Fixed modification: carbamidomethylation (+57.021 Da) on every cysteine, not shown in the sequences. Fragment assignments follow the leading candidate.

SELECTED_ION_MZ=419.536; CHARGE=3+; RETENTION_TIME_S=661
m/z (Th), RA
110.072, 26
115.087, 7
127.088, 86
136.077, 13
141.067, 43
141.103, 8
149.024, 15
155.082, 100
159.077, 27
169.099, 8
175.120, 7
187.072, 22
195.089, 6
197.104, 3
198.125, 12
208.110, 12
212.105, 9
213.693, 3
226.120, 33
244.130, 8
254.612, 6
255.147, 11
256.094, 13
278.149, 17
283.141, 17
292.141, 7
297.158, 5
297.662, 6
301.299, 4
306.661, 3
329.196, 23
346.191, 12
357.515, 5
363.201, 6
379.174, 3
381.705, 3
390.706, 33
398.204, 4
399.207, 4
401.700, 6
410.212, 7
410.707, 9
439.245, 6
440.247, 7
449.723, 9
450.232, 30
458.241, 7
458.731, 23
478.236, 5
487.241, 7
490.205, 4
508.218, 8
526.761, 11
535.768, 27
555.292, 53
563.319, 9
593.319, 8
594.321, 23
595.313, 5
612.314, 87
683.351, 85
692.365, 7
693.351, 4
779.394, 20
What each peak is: 175.120 [y1], 363.201 [y3], 450.232 [y4], 563.319 [y5], 692.365 [y6], 779.394 [y7], 458.731 [y8++], 487.241 [y9++], 535.768 [y10++], 357.515 [y10+++], 187.072 [b2], 449.723 [y8-H2O++], 478.236 [y9-H2O++], 526.761 [y10-H2O++], 159.077 [a2], 292.141 [int(PGH)], 379.174 [int(PGHS)], 508.218 [int(PGHSE)], 110.072 [immonium H]
Sequence: ADPGHSEISSTR, confident
Elemental formula: C50H81N17O21 | Calculated mass: 1255.5793 Da | Cleavages seen: 9 of 11 | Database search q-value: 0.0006 | Protein match: Chordin-like protein 2 (CHRDL2, Q6WN34) | Protein positions: 319-330 | Observed mass: 1255.586 Da

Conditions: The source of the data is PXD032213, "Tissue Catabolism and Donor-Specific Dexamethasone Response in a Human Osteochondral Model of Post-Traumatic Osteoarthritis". Material from Homo sapiens was analysed. Experimental condition: material: explant culture medium; clinical group: normal (Collins grade 0-1); treatment: no treatment; time: pooled medium days 3-21; medium: low-glucose phenol red-free DMEM. Protease: trypsin. Mass spectrometer: Q Exactive HF-X. Fragmentation method: HCD.